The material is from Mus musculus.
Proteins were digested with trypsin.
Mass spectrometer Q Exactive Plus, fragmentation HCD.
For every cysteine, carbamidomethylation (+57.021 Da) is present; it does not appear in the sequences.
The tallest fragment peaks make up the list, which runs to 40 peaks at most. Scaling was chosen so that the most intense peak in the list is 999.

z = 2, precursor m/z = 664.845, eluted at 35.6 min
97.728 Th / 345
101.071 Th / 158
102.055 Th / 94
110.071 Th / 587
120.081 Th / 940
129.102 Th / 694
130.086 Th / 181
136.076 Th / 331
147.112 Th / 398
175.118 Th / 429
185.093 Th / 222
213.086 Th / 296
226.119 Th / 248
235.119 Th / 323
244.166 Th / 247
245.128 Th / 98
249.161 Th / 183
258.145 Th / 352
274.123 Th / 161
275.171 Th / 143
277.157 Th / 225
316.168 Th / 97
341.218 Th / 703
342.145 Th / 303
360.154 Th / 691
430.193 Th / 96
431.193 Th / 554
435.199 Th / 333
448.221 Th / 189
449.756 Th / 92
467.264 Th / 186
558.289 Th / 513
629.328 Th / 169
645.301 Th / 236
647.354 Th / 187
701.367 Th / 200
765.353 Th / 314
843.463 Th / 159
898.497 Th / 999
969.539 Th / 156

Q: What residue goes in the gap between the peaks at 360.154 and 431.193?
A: The distance between the peaks is 71.039, which fits the residue mass of alanine (A), 71.037.

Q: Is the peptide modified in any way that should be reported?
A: No, there is none to report.

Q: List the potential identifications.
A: DPFAPSSSAKPPK (0.99)

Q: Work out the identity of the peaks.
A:
- y9, 898.497
- immonium F, 120.081
- y3, 341.218
- y1-H2O, 129.102
- b3, 360.154
- b4, 431.193
- internal PSSSAK, 558.289
- y1, 147.112
- b3-H2O, 342.145
- b2, 213.086
- y2, 244.166
- a2, 185.093
- y1-NH3, 130.086
- y10, 969.539
- internal PF, 245.128
- internal PFA, 316.168
- internal PSSSA, 430.193
- y9++, 449.756